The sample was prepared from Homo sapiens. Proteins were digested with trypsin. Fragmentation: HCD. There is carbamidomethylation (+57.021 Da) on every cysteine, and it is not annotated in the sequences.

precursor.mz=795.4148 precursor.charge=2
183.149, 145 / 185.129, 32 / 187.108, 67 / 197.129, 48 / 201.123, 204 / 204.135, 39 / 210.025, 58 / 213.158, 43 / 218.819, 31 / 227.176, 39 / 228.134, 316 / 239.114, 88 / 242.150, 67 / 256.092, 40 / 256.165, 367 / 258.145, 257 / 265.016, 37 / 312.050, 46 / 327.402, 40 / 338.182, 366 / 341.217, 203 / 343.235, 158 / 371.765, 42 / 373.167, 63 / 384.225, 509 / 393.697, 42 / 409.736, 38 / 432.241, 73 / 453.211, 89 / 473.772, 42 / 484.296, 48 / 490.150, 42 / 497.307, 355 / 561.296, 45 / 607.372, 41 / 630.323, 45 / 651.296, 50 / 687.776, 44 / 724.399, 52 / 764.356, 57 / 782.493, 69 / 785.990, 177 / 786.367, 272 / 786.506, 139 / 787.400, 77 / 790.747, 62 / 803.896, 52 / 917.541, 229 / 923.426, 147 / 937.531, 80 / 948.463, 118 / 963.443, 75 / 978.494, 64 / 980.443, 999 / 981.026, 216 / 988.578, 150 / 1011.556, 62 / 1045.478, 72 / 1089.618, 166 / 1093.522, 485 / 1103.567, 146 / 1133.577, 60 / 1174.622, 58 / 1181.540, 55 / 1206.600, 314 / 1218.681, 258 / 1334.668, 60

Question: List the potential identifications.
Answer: (carb)-IVQLLGQNEVDYR (confidence 0.99)

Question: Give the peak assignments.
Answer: 227.176 [internal-LL]; 228.134 [internal-VQ]; 242.150 [internal-QL]; 256.165 [b2]; 338.182 [y2]; 341.217 [internal-VQL]; 384.225 [b3]; 453.211 [y3]; 497.307 [b4]; 923.426 [y7]; 980.443 [y8]; 1093.522 [y9]; 1206.600 [y10]; 1334.668 [y11]

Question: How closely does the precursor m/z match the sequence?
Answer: Since the calculated m/z is 795.4177, the error works out to -3.7 ppm.